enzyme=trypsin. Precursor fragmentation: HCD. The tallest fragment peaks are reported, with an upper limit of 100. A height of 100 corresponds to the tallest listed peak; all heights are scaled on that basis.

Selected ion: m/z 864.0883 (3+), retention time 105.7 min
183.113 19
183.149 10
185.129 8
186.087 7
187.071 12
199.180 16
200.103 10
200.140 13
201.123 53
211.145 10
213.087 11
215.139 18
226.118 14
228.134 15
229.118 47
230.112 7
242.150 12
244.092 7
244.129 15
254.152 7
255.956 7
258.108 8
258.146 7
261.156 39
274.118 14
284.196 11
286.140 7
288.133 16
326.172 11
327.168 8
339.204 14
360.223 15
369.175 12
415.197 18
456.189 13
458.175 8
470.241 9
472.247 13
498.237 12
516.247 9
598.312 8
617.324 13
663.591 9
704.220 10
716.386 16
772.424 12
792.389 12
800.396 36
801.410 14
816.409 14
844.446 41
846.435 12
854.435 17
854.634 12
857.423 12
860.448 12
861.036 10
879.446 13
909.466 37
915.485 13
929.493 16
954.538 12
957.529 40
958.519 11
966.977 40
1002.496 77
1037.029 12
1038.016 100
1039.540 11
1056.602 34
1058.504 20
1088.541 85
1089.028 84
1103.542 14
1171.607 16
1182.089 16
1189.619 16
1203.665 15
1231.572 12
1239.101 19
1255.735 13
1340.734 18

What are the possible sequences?
LN(deam)WTAADNAYEHFVIQVQEVNK
Confidence in the match: near certain

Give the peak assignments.
261.156 (y2) | 360.223 (y3) | 617.324 (y5) | 716.386 (y6) | 844.446 (y7) | 957.529 (y8) | 1056.602 (y9) | 1203.665 (y10) | 1340.734 (y11) | 909.466 (y15(2+)) | 966.977 (y16(2+)) | 1002.496 (y17(2+)) | 1038.016 (y18(2+)) | 1088.541 (y19(2+)) | 1239.101 (y21(2+)) | 229.118 (b2) | 415.197 (b3) | 516.247 (b4) | 244.129 (y2-17) | 472.247 (y4-17) | 498.237 (b4-18) | 201.123 (a2) | 186.087 (int NA) | 187.071 (int AD) | 200.140 (int QV-28) | 228.134 (int QV) | 230.112 (int QE-28) | 242.150 (int IQ) | 258.108 (int QE) | 288.133 (int WT)

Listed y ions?
y2, y3, y5, y6, y7, y8, y9, y10, y11, y15, y16, y17, y18, y19 and y21.

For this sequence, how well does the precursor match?
The theoretical m/z is 864.0906, which gives an error of -2.7 ppm.

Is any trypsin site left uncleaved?
The peptide contains none.